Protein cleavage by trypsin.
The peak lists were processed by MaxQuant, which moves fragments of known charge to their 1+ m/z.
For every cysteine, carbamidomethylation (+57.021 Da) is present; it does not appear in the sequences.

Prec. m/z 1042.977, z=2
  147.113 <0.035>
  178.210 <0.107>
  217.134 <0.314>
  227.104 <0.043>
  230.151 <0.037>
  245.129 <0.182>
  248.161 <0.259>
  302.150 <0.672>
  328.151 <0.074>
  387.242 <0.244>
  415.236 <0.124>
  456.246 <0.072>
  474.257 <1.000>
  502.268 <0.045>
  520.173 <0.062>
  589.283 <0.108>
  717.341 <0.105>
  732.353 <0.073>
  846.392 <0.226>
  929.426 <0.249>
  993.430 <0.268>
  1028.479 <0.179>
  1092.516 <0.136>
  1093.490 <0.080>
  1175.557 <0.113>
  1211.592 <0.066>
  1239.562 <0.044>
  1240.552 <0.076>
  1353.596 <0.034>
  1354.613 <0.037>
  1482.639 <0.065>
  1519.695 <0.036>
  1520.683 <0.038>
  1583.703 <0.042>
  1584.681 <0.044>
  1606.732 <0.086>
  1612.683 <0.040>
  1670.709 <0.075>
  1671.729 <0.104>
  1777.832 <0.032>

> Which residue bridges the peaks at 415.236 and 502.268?
That is a gap of 87.032, so it matches serine (S) (residue mass 87.032).

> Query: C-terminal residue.
Lysine, i.e. K.

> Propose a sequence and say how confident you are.
PFGLSTENFVM(+15.99)EQDPETK
Reliability: almost certain

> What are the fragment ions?
y1 = 147.11, y2 = 248.16, y4 = 474.26, y5 = 589.28, y6 = 717.34, y8 = 993.43, y11 = 1353.60, y12 = 1482.64, y13 = 1583.70, y14 = 1670.71, b2 = 245.13, b3 = 302.15, b4 = 415.24, b5 = 502.27, b7 = 732.35, b8 = 846.39, b10 = 1092.52, b11 = 1239.56, y2-H2O = 230.15, y4-H2O = 456.25, y8-CH4SO = 929.43, y10-CH4SO = 1175.56, y13-CH4SO = 1519.70, y14-CH4SO = 1606.73, a2 = 217.13, a4 = 387.24, PE internal = 227.10, PET internal = 328.15, M(+15.99)EQD internal = 520.17

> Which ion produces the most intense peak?
That peak, m/z 474.257, is y4: the last 4 residues (PETK), charge 1+.

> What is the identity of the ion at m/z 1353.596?
You are looking at y11 at m/z 1353.596, which corresponds to the last 11 residues (NFVMEQDPETK), charge 1+.

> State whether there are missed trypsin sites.
Missed sites: 0.